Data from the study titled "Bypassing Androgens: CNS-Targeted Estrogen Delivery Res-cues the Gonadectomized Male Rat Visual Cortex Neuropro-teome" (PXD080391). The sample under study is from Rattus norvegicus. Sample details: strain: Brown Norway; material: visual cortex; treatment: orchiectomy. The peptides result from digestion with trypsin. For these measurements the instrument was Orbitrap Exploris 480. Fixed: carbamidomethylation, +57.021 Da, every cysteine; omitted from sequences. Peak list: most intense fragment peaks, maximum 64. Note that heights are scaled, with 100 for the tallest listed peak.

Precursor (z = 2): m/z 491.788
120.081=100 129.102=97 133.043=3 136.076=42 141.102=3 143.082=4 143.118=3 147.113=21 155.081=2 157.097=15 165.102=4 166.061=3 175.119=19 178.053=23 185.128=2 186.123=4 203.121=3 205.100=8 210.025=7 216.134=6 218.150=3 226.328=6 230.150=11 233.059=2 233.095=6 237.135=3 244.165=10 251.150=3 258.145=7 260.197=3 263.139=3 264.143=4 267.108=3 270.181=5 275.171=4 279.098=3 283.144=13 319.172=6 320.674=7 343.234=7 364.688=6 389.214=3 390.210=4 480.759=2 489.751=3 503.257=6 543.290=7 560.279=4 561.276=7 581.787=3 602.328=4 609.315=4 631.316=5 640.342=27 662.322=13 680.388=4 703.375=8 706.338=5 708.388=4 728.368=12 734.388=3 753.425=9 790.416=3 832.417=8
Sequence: TKLPPGVDR (highly likely)
Formula: C43H75N13O13
Calculated mass: 981.5607 Da
Matched intensity: 14%
Backbone bonds with an ion: 5 of 8
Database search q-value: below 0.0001
Neutral mass: 981.561 Da
Order taken from the database: T1-K2, P5-G6, V7-D8
Fragment matches:
| m/z | ion |
|---|---|
| 175.119 | y1+ |
| 230.150 | b2+ |
| 320.674 | y6++ |
| 343.234 | b3+ |
| 389.214 | y3+ |
| 543.290 | y5+ |
| 640.342 | y6+ |
| 753.425 | y7+ |
Probably co-isolated: FYDSKETVNNQK, charge 3, m/z 491.57; its peaks: y1+ 147.113, y2+ 275.171, y4+ 503.257, y5+ 602.328, y6+ 703.375, y7+ 832.417